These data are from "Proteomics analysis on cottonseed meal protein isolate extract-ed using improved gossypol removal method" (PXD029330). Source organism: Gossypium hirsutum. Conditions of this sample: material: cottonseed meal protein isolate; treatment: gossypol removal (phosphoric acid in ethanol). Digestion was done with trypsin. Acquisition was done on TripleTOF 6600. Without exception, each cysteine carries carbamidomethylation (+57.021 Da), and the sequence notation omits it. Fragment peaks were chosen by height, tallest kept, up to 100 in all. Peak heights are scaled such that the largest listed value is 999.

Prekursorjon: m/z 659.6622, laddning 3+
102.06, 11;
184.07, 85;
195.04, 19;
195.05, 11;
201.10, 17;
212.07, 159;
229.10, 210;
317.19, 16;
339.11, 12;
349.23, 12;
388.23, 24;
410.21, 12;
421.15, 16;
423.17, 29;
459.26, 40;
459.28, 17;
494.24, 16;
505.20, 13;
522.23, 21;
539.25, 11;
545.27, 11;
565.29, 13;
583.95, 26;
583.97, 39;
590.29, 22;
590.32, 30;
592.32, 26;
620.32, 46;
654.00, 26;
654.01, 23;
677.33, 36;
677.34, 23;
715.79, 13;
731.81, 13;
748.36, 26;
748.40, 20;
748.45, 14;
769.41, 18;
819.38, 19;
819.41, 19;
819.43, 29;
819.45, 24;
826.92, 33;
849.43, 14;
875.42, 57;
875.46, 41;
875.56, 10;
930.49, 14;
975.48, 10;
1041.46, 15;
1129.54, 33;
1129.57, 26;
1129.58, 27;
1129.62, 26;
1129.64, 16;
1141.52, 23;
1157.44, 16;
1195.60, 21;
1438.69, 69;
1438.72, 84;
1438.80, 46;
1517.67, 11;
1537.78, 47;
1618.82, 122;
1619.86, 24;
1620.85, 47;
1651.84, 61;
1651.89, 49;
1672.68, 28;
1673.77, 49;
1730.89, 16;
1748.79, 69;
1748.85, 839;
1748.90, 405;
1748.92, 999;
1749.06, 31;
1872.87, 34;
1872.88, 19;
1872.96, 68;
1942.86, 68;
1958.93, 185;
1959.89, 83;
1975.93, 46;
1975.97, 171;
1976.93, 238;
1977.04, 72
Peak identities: b2-NH3 (212.07) | b2 (229.10) | y3 (317.19) | y4 (388.23) | y9²⁺ (410.21) | b4-NH3 (423.17) | y5 (459.26) | b5-NH3 (522.23) | b5 (539.25) | y13²⁺ (565.29) | y6 (590.32) | y7 (677.34) | y17²⁺ (769.41) | y9 (819.41) | y13 (1129.58) | b12-NH3 (1141.52) | y16 (1438.72) | y17 (1537.78) | y18 (1651.84) | y19-H2O (1730.89) | y19 (1748.90)
Proposed peptide: NNPNVATHPGGVAASMAAAAR (99%)
Modifications: none; Elemental formula: C81H133N29O27S; Calculated monoisotopic mass: 1975.9646 Da; Share of listed intensity explained: 23%; Bonds covered: 11 of 20; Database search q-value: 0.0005; Neutral mass: 1975.965 Da; Order not shown by the fragments: A6-H8, P9-V12, A19-R21